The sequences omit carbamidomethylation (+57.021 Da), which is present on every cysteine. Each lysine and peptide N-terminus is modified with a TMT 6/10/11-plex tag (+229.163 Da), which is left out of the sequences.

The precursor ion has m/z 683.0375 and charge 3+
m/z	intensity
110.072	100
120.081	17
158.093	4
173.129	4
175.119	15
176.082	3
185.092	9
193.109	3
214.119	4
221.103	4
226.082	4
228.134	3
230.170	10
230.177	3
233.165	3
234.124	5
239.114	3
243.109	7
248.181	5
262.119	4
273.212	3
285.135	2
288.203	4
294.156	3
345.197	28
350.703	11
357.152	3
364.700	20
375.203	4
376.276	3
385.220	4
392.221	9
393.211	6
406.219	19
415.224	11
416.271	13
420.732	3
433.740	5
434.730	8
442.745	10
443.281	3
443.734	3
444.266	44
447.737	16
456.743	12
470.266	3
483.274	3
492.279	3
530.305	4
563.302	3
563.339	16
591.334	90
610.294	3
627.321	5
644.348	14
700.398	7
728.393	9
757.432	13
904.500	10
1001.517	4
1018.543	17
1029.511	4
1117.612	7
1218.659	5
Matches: {"DVFHTTVNFINQNLR": "very strong"}
Molecular formula: C89[13C]4H144N25[15N]O26 | Theoretical neutral mass: 2046.0850 Da | Error: +2.8 ppm | Share of listed intensity explained: 81% | Cleavages seen: 13 of 14 | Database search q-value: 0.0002 | Protein: BH3-interacting domain death agonist (BID, P55957) | Species: Homo sapiens | Stretches of unproven order: Q12-N13
Peak annotations:
imm. H 110.072
imm. F 120.081
y1-NH3 158.093
y1 175.119
int. VN 214.119
int. HT-H2O 221.103
int. IN 228.134
intact tag 230.170
int. NF-CO 234.124
int. HT 239.114
int. NQ 243.109
int. NF 262.119
int. FH 285.135
y2 288.203
b1 345.197
int. NQN 357.152
b4++ 364.700
int. NFI 375.203
y3-NH3 385.220
b5-H2O++ 406.219
b5++ 415.224
a2 416.271
b2 444.266
b6-H2O++ 456.743
y4 530.305
b8-H2O++ 563.302
a3 563.339
b3 591.334
y5-NH3 627.321
y5 644.348
a4 700.398
b4 728.393
y6 757.432
y7 904.500
y8-NH3 1001.517
y8 1018.543
y9 1117.612
y10 1218.659

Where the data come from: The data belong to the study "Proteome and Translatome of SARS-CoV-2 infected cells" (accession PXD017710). Taxonomy: Homo sapiens. Recorded for this sample: run type: fraction series; material: cells; fraction: 8. Digestion enzyme: trypsin. Mass spectrometer: Q Exactive HF. Fragmentation method: HCD.